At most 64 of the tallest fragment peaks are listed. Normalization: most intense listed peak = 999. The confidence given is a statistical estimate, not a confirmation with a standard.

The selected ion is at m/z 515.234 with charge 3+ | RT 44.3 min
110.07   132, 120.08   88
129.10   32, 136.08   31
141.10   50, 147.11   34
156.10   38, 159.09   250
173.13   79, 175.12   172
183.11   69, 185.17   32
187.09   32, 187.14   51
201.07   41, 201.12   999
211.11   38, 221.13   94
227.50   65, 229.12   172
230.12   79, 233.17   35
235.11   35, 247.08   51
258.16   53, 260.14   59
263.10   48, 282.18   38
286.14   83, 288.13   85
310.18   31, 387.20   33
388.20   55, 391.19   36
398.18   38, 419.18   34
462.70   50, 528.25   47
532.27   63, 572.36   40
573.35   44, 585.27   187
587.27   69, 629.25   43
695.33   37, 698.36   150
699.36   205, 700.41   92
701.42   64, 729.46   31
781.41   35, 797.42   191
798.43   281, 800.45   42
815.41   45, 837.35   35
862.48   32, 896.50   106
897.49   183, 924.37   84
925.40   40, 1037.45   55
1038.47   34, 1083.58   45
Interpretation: MDFILSHAMYC(+57.02)R (0.90)
Calculated monoisotopic mass: 1542.6782 Da | Bonds covered: 6 of 11 | Taxon: Bos taurus | Order taken from the database: M1-D2, F3-I4, H7-A8, M9-C11
Assignments: 175.12 -> y1, 629.25 -> y4, 837.35 -> y6, 419.18 -> y6++, 924.37 -> y7, 462.70 -> y7++, 1037.45 -> y8, 247.08 -> b2, 110.07 -> Imm-H, 120.08 -> Imm-F, 136.08 -> Imm-Y
Likely co-fragmented peptide: DLGATWVVLGHSER, 3+, precursor 513.93. Ions: 229.12 -> b2, 391.19 -> y3, 528.25 -> y4, 585.27 -> y5, 698.36 -> y6, 797.42 -> y7, 896.50 -> y8

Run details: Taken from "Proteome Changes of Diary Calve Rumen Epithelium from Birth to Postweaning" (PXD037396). The sample analysed here came from Bos taurus. Conditions of this sample: strain: Holstein; material: rumen epithelium. The proteins underwent trypsin digestion. Fragmentation by HCD; spectra measured on Q Exactive HF.